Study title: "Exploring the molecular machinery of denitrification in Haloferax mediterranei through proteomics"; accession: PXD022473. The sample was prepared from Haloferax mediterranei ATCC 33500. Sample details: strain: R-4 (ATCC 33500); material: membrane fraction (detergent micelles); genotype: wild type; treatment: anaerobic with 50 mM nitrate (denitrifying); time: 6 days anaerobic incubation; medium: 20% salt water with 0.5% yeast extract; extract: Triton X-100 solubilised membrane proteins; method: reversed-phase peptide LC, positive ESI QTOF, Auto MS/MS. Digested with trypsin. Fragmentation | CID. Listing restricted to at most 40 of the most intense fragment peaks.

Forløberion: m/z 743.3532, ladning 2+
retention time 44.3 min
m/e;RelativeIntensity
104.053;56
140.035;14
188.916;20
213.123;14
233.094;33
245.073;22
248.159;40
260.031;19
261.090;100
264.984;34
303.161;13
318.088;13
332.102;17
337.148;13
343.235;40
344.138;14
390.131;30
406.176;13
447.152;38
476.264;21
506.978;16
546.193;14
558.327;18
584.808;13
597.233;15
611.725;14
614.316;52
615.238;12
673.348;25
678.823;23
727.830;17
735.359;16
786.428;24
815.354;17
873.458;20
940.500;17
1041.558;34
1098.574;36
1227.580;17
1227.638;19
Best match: DSDEVVVHELDTK
Probability correct: 90%
Competing matches: none
Formula: C62H100N16O26; Theoretical neutral mass: 1484.6995 Da; Intensity explained: 12%; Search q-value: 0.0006; Source protein: Small ribosomal subunit protein eS24 (rps24E, I3R620); Protein positions: 46-58; Taxon: Haloferax mediterranei; Measured neutral mass: 1484.692 Da; Residues whose order the peaks leave open: D1-D3, E4-V5, V6-E9, L10-D11, T12-K13
What each peak is: y2 248.16, b3 318.09, y4 476.26, b5 546.19, y10++ 584.81, y8 940.50